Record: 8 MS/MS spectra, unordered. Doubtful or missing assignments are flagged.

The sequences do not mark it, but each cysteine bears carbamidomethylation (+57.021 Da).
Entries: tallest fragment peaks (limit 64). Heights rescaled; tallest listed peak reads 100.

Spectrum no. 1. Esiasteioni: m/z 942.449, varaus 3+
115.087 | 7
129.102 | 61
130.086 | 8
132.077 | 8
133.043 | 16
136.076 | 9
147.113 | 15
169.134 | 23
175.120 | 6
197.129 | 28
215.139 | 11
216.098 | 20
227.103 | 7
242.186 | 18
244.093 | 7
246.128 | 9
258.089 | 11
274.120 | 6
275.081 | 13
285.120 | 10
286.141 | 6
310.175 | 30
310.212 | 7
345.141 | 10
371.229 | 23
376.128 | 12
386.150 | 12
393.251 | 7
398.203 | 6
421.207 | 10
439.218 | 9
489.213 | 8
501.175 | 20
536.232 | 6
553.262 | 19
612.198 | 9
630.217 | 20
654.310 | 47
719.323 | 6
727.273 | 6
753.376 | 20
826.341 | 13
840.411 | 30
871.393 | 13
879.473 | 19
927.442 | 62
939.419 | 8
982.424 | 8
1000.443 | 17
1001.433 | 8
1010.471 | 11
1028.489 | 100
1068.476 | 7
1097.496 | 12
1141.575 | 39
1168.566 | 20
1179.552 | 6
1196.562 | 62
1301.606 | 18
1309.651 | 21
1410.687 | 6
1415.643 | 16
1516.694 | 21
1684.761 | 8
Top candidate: LKEPCQDEPVITNCLTSSVTNEYK
ID confidence: 99%
Monoisotopic mass: 2824.3259 Da
Intensity explained: 89%
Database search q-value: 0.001
Precursor neutral mass: 2824.325 Da
Ion assignments: 1028.49 y9 | 1196.56 b10 | 927.44 y8 | 129.10 y1-H2O | 654.31 y5 | 1141.58 y10 | 840.41 y7 | 310.18 y2 | 197.13 int(PV) | 371.23 b3 | 169.13 int(PV-CO) | 1516.69 y13 | 1309.65 b11 | 630.22 int(PCQDE) | 753.38 y6 | 501.18 int(PCQD) | 1168.57 a10 | 216.10 int(TN) | 553.26 y4 | 1301.61 y11 | 242.19 b2 | 1000.44 b8 | 133.04 C(cam) immonium | 1415.64 y12 | 147.11 y1 | 871.39 b7 | 275.08 int(NC) | 386.15 int(PCQ) | 1097.50 b9 | 376.13 int(TNC) | 1010.47 y9-H2O | 258.09 int(PC) | 215.14 int(IT) | 421.21 y3-H2O | 345.14 int(TNE) | 246.13 int(CL-CO) | 136.08 Y immonium | 439.22 y3 | 1684.76 b14 | 489.21 int(ITNC) | 982.42 b8-H2O | 130.09 y1-NH3 | 310.21 int(PVI) | 227.10 int(EP) | 244.09 int(QD) | 1410.69 b12 | 274.12 int(CL) | 727.27 int(PCQDEP) | 536.23 y4-NH3

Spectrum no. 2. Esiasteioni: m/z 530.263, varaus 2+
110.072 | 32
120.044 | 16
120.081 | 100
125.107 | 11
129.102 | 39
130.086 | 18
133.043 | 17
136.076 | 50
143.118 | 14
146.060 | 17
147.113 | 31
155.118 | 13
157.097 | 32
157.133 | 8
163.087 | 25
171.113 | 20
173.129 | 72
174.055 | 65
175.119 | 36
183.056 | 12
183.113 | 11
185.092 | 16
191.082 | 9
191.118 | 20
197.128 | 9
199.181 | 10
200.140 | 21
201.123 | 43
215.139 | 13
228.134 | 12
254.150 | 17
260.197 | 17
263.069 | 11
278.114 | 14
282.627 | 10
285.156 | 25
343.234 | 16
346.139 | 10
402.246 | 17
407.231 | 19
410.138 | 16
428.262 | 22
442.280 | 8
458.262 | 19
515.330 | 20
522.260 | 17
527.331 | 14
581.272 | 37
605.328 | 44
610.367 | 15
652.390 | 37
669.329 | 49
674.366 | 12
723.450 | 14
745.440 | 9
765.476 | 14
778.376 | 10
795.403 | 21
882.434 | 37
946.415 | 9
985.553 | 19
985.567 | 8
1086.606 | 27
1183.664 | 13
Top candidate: unknown
Precursor neutral mass: 1058.511 Da

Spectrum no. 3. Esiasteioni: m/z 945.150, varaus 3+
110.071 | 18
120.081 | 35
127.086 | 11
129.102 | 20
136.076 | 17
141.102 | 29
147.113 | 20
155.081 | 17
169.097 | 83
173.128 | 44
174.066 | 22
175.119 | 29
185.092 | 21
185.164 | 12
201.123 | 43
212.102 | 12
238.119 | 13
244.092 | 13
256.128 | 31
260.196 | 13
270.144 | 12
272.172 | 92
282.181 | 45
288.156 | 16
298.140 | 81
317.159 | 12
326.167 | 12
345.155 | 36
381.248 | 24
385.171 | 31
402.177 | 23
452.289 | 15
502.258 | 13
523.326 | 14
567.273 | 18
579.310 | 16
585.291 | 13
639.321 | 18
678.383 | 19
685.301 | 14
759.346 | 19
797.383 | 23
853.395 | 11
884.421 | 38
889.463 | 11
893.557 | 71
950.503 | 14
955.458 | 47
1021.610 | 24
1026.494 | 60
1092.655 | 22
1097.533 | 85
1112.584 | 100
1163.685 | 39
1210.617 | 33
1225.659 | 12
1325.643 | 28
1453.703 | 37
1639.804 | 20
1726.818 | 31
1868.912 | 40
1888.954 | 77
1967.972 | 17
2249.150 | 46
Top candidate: SLSPAEPAIVAASSVQDIAAASSAHTEPR
ID confidence: 99%
Monoisotopic mass: 2832.4254 Da
Intensity explained: 62%
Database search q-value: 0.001
Precursor neutral mass: 2832.428 Da
Ion assignments: 272.17 y2 | 1097.53 y11 | 169.10 int(PA) | 298.14 int(PAE) | 1026.49 y10 | 955.46 y9 | 2249.15 y23 | 282.18 int(PAI) | 173.13 a2 | 201.12 b2 | 1868.91 y19 | 884.42 y8 | 1453.70 y14 | 1210.62 y12 | 256.13 int(SPA) | 385.17 int(SPAE) | 141.10 int(PA-CO) | 175.12 y1 | 1325.64 y13 | 381.25 int(PAIV) | 797.38 y7 | 185.09 int(SP) | 1639.80 y16 | 110.07 H immonium | 639.32 y5 | 567.27 b6-H2O | 1967.97 y20 | 288.16 b3 | 579.31 int(PAEPAI) | 452.29 int(PAIVA) | 523.33 int(PAIVAA) | 585.29 b6 | 238.12 int(SPA-H2O) | 244.09 int(QD) | 502.26 y4 | 270.14 b3-H2O

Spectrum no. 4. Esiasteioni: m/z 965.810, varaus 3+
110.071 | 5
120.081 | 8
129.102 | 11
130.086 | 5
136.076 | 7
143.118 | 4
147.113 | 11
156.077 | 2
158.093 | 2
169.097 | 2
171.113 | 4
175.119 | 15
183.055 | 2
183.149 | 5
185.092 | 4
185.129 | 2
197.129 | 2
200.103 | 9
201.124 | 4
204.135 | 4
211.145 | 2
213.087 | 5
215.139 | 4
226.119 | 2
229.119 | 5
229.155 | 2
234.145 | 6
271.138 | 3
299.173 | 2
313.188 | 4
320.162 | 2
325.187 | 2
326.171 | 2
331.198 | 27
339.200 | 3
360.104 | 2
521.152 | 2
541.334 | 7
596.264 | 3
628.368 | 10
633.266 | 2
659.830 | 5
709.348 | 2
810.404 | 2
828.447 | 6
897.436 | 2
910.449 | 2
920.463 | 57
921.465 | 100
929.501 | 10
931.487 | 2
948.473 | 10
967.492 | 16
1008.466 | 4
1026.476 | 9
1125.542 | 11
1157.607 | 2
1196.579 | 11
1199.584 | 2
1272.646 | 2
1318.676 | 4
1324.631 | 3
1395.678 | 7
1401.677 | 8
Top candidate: LDTEHLTSEVAQAVEDDITAESPLPSK
ID confidence: 99%
Monoisotopic mass: 2894.4033 Da
Intensity explained: 38%
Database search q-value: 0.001
Precursor neutral mass: 2894.408 Da
Ion assignments: 331.20 y3 | 1196.58 b11 | 147.11 y1 | 129.10 y1-H2O | 1125.54 b10 | 628.37 y6 | 929.50 y9 | 1026.48 b9 | 1401.68 y13 | 1395.68 b13 | 541.33 y5 | 234.15 y2 | 828.45 y8 | 229.12 b2 | 130.09 y1-NH3 | 110.07 H immonium | 201.12 a2 | 1008.47 b9-H2O | 313.19 y3-H2O | 596.26 b5 | 1324.63 b12 | 271.14 int(AQA) | 709.35 b6 | 810.40 b7 | 1157.61 y11 | 360.10 int(EDD) | 1272.65 y12 | 897.44 b8 | 299.17 int(VAQ)

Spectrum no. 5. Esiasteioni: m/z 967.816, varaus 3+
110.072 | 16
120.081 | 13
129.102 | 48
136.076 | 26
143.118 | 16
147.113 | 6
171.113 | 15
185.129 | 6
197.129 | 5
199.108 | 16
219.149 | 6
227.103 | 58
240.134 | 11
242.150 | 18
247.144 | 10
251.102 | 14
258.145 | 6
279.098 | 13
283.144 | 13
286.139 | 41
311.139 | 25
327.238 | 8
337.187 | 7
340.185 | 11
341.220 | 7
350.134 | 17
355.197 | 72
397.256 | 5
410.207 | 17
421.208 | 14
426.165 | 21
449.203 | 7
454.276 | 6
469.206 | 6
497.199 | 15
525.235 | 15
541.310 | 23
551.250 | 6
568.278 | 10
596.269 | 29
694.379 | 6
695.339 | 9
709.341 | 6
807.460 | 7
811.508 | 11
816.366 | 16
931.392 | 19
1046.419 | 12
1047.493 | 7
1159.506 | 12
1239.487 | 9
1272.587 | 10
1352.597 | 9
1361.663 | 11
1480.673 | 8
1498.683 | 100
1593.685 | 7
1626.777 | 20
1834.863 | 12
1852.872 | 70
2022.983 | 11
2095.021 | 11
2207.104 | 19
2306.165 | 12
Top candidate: VADYFVIAGLPEKPELLDDCDSGHLK
ID confidence: 99%
Monoisotopic mass: 2900.4266 Da
Intensity explained: 90%
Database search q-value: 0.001
Precursor neutral mass: 2900.426 Da
Ion assignments: 1498.68 y13 | 355.20 int(PEK) | 1852.87 y16 | 227.10 int(PE) | 129.10 y1-H2O | 286.14 b3 | 596.27 b5 | 136.08 Y immonium | 311.14 int(YF) | 541.31 y5 | 426.17 int(DYF) | 1626.78 y14 | 931.39 y8 | 2207.10 y20 | 242.15 int(IAG) | 410.21 int(YFV) | 350.13 int(ADY) | 199.11 int(PE-CO) | 143.12 a2 | 816.37 y7 | 110.07 H immonium | 171.11 b2 | 497.20 int(ADYF) | 525.24 int(DYFV) | 421.21 a4 | 251.10 int(DY-CO) | 120.08 F immonium | 279.10 int(DY) | 283.14 int(YF-CO) | 1046.42 y9 | 1159.51 y10 | 2306.17 y21 | 1834.86 y16-H2O | 2022.98 y18 | 340.19 int(LPE) | 247.14 int(FV) | 568.28 a5 | 1272.59 y11 | 695.34 b6 | 1480.67 y13-H2O | 337.19 int(PEK-H2O) | 449.20 b4 | 341.22 int(VIAG) | 219.15 int(FV-CO) | 258.15 a3 | 694.38 int(PEKPEL) | 185.13 int(IA) | 454.28 y4 | 147.11 y1 | 397.26 y3

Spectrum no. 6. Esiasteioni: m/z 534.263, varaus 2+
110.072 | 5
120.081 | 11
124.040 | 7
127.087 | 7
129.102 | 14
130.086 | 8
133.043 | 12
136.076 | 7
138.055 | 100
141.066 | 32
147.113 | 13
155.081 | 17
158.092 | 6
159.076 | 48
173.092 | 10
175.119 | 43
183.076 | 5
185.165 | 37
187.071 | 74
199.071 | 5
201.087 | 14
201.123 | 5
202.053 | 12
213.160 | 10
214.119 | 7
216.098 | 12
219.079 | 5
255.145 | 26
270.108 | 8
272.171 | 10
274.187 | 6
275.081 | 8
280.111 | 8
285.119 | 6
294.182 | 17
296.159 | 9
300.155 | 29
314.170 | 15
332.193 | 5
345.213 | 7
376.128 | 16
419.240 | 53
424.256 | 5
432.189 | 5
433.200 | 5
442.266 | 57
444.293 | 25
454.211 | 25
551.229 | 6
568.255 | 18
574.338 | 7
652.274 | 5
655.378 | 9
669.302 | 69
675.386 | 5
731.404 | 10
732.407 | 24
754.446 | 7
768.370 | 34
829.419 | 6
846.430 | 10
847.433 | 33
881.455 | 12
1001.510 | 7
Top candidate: GELVTNCFK
ID confidence: 99%
Monoisotopic mass: 1066.5117 Da
Intensity explained: 36%
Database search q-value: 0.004
Precursor neutral mass: 1066.511 Da
Ion assignments: 187.07 b2 | 669.30 y5 | 159.08 a2 | 768.37 y6 | 300.16 b3 | 454.21 y3 | 568.26 y4 | 294.18 y2 | 376.13 int(TNC) | 129.10 y1-H2O | 147.11 y1 | 133.04 C(cam) immonium | 881.46 y7 | 120.08 F immonium | 130.09 y1-NH3 | 551.23 y4-NH3 | 652.27 y5-NH3

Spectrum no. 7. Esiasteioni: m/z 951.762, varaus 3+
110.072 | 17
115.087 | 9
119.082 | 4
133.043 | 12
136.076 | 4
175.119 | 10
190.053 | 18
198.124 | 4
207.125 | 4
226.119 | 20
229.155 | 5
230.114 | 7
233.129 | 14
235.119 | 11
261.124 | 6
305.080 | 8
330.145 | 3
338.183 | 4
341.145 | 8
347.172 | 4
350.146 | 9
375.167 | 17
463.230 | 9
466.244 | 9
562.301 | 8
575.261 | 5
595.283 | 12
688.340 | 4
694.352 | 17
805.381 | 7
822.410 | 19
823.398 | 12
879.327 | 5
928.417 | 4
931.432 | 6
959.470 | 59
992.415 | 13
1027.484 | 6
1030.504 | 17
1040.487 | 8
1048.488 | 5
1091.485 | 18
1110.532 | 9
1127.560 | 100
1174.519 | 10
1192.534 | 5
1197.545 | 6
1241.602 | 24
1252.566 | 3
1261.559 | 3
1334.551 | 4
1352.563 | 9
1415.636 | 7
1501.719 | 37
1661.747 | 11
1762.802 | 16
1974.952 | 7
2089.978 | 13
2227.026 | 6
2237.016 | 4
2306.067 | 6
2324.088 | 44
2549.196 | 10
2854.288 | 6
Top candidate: (+42.01)-M(+15.99)DPQPHDLVTCPYNPAHQVEQYR
ID confidence: 99%
Monoisotopic mass: 2852.2646 Da
Intensity explained: 89%
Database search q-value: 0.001
Precursor neutral mass: 2852.264 Da
Ion assignments: 1127.56 y9 | 959.47 y7 | 2324.09 y19 | 1501.72 y12 | 1241.60 y10 | 226.12 int(PQ) | 822.41 y6 | 1091.49 b9 | 190.05 b1 | 110.07 H immonium | 694.35 y5 | 1030.50 y8 | 375.17 int(PYN) | 1762.80 y14 | 233.13 int(PY-CO) | 992.42 b8 | 2089.98 y17 | 133.04 C(cam) immonium | 595.28 y4 | 235.12 int(PH) | 1661.75 y13 | 1174.52 b10-H2O | 2549.20 y21 | 175.12 y1 | 463.23 int(PHDL) | 466.24 y3 | 350.15 int(PHD) | 1352.56 b11 | 1110.53 y9-NH3 | 305.08 b2 | 341.15 int(DPQ) | 562.30 int(PHDLV) | 1974.95 y16 | 805.38 y6-NH3 | 2306.07 y19-H2O | 261.12 int(PY) | 2227.03 y18 | 931.43 y15++ | 1027.48 b9-CH4SO | 879.33 b7 | 1192.53 b10 | 575.26 int(PQPHD) | 1334.55 b11-H2O | 207.13 int(PH-CO) | 688.34 int(PQPHDL) | 198.12 int(PQ-CO) | 136.08 Y immonium | 338.18 y2 | 928.42 b8-CH4SO

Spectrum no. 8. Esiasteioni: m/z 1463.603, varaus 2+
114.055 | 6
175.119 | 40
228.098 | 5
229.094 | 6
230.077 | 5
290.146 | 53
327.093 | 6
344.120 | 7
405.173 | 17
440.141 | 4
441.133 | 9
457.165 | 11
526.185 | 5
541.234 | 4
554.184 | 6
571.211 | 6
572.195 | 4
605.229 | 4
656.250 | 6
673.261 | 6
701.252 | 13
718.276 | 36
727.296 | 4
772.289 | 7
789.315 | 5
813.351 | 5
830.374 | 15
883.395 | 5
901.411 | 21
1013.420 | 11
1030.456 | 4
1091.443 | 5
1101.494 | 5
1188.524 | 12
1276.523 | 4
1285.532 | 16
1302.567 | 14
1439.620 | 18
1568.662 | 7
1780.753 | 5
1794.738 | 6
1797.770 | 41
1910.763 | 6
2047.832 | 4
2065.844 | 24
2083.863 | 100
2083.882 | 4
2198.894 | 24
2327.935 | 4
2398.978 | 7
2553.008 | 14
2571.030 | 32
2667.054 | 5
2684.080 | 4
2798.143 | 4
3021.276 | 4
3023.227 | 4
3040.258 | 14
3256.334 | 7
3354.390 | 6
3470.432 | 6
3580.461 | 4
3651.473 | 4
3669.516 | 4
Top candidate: EIIEEVESGSGSGDYGNGDGLPDDDEDR
ID confidence: 50%
Not ruled out: M(+15.99)AFETRAECPTACGRAASYPCSTCR (confidence 15%); something unlisted (confidence 35%)
The fragments do not clearly separate these candidates.
Precursor neutral mass: 2925.191 Da
Ion assignments, taking the likeliest candidate: 290.15 y2 | 175.12 y1 | 2553.01 y25-H2O | 1013.42 y9-H2O | 344.12 int(GNGD) | 229.09 int(GNG) | 230.08 int(GDG) | 2667.05 y26-NH3 | 1780.75 b18 | 2684.08 y26

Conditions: Species in the dataset: Spodoptera frugiperda and Trichoplusia ni. Enzyme used for proteolysis: trypsin. Fragments with a clear isotope pattern were recalculated as singly charged ions.